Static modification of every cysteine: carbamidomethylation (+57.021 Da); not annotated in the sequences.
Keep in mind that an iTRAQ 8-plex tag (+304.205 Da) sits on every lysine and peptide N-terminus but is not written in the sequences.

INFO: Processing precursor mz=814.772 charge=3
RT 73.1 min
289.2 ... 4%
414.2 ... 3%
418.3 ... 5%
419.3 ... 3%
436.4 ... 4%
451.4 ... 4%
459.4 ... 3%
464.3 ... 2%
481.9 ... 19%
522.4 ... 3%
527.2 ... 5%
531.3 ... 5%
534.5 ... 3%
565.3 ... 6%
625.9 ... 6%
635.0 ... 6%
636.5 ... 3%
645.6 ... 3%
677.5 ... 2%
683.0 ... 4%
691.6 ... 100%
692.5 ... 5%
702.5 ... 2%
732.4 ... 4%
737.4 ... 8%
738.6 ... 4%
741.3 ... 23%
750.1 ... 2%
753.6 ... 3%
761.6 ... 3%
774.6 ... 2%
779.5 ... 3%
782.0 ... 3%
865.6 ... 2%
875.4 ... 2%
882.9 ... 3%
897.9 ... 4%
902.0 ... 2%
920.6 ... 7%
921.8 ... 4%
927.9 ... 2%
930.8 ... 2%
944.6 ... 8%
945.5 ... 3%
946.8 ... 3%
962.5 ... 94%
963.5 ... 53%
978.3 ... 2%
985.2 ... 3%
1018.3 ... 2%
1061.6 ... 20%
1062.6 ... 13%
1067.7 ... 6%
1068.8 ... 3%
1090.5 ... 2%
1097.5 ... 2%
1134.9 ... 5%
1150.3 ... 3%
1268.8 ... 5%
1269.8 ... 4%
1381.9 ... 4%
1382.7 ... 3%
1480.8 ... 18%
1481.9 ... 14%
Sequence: IIM(ox)ELFSNIVPQTAENFR, 0.99
Modifications: oxidation on M3 | Chemical formula: C103[13C]7H176N27[15N]O32S | Calculated monoisotopic mass: 2441.2931 Da | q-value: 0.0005 | Observed mass: 2441.294 Da
Fragment matches: 691.6 = b9(2+); 962.5 = y8; 963.5 = y8 M+1; 741.3 = b10(2+); 1061.6 = y9; 481.9 = y8(2+); 1480.8 = b10; 1481.9 = b10 M+1; 1062.6 = y9 M+1; 737.4 = y6; 944.6 = y8-18; 920.6 = b5; 565.3 = y4; 1067.7 = b6; 418.3 = b1; 1268.8 = b8; 436.4 = y3; 1381.9 = b9; 738.6 = y6 M+1; 1269.8 = b8 M+1; 779.5 = a4; 1382.7 = b9 M+1; 1068.8 = b6 M+1; 865.6 = y7

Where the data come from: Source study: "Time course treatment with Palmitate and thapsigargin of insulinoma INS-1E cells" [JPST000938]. Species: Rattus rattus. Recorded for this sample: material: INS-1E insulinoma cells; strain: INS-1E. The digest was prepared with trypsin. Fragmentation was carried out by CID, with LTQ Orbitrap Velos as the instrument. The fragment scans are low resolution (about ±0.5 m/z).